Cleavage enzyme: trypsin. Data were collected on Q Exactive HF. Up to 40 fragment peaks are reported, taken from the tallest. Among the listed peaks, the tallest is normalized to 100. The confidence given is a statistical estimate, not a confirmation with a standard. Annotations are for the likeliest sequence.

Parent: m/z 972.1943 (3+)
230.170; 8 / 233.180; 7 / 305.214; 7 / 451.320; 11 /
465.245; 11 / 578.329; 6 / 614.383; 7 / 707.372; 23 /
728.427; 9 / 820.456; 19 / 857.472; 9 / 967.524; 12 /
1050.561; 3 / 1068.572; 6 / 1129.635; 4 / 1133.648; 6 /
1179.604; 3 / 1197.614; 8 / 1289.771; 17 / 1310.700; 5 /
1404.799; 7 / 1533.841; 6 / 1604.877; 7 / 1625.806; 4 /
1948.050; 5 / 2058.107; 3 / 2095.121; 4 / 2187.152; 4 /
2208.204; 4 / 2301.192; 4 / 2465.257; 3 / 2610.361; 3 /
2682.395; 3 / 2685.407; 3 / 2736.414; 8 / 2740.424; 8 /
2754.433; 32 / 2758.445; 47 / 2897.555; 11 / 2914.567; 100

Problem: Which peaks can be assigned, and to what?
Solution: 451.32 = y1; 614.38 = y2; 728.43 = y3; 857.47 = y4; 1289.77 = y5; 1404.80 = y6; 1533.84 = y7; 1604.88 = y8; 1948.05 = y11; 2095.12 = y12; 2208.20 = y13; 465.25 = b1; 578.33 = b2; 707.37 = b3; 820.46 = b4; 967.52 = b5; 1068.57 = b6; 1197.61 = b7; 1310.70 = b8; 1625.81 = b11; 2058.11 = b12; 2187.15 = b13; 2301.19 = b14; 1050.56 = b6-H2O; 1179.60 = b7-H2O; 2914.57 = precursor; 305.21 = tag ion

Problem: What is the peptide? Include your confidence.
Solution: [TMTpro]-C[Carbamidomethyl]LELFTELAEDK[TMTpro]ENYK[TMTpro]
Posterior probability: 99%
Alternative assignments: none found

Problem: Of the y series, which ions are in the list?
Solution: y1, y2, y3, y4, y5, y6, y7, y8, y11, y12 and y13.